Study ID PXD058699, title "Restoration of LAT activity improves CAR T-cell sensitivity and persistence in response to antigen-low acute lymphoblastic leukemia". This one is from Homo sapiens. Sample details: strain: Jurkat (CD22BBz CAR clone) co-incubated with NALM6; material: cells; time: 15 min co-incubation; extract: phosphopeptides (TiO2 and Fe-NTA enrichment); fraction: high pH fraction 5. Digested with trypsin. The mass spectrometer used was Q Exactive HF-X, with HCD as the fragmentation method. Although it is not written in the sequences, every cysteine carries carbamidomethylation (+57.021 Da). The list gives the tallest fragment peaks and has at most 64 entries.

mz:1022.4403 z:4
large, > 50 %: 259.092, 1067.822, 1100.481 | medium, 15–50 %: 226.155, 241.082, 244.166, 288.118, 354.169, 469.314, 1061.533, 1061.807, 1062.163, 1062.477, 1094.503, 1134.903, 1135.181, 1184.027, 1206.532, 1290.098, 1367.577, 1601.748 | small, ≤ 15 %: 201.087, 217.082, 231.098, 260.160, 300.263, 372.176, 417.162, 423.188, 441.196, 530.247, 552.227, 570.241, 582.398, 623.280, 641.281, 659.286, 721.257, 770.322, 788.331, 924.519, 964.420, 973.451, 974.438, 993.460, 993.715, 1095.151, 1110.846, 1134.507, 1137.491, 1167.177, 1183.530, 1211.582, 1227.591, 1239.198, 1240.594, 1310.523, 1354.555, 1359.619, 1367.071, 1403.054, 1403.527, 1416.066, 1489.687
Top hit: EEISEAEPGGGS(ph)LGDGRPPEESAHEMMEEEEEIPKPK
How sure: 85%
Chemical formula: C166H261N44O70PS2
Error: -1.8 ppm
Share of listed intensity explained: 43%
Stretches of unproven order: S4-E5, P8-D15, G16-R17, P18-E25, M26-E32, P34-K35, P36-K37
Peak annotations:
244.17 y2
469.31 y4
582.40 y5
1489.69 y12
1183.53 y20 2+
1290.10 y22 2+
1100.48 y30 3+
1167.18 y32 3+
1239.20 y34 3+
259.09 b2
372.18 b3
659.29 b6
788.33 b7
226.16 y2-H2O
241.08 b2-H2O
354.17 b3-H2O
441.20 b4-H2O
570.24 b5-H2O
641.28 b6-H2O
770.32 b7-H2O
231.10 a2
288.12 internal-SEA
417.16 internal-SEAE
1184.03 y20 2+ 13C